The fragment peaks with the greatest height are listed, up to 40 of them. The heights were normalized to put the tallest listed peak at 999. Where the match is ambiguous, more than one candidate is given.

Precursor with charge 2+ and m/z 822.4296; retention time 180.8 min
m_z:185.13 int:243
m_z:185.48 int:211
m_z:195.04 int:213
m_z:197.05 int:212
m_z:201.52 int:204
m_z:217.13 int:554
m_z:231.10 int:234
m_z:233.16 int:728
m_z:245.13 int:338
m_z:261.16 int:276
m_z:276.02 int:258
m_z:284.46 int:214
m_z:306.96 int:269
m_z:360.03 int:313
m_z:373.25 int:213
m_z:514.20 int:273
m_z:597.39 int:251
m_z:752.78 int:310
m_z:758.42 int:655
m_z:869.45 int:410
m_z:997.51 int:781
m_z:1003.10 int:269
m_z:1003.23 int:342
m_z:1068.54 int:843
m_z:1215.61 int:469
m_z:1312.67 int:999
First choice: FIAPFAGATIGEFFR
Probability: 0.90
Competing matches: none
Mods: none
Formula: C81H114N18O19
Mass error: -3.7 ppm
Share of listed intensity explained: 56%
Species: Chlorobaculum tepidum
Observed mass: 1642.845 Da
Peptide ends: one end was not made by the enzyme
Stretches of unproven order: F1-I2, G7-A8, T9-R15
Ions assigned:
m_z:185.13 int:243 ann:internal-IA
m_z:185.48 int:211 ann:?
m_z:195.04 int:213 ann:?
m_z:197.05 int:212 ann:?
m_z:201.52 int:204 ann:?
m_z:217.13 int:554 ann:internal-PF-CO
m_z:231.10 int:234 ann:?
m_z:233.16 int:728 ann:a2
m_z:245.13 int:338 ann:internal-PF
m_z:261.16 int:276 ann:b2
m_z:276.02 int:258 ann:?
m_z:284.46 int:214 ann:?
m_z:306.96 int:269 ann:?
m_z:360.03 int:313 ann:?
m_z:373.25 int:213 ann:?
m_z:514.20 int:273 ann:?
m_z:597.39 int:251 ann:?
m_z:752.78 int:310 ann:?
m_z:758.42 int:655 ann:?
m_z:869.45 int:410 ann:y7
m_z:997.51 int:781 ann:y9
m_z:1003.10 int:269 ann:?
m_z:1003.23 int:342 ann:?
m_z:1068.54 int:843 ann:y10
m_z:1215.61 int:469 ann:y11
m_z:1312.67 int:999 ann:y12

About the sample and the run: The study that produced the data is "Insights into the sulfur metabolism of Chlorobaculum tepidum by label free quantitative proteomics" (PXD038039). Species: Chlorobaculum tepidum TLS. Recorded for this sample: material: whole cell lysate; time: 40 hours post incubation. For digestion, trypsin was used. Ion dissociation was performed by HCD.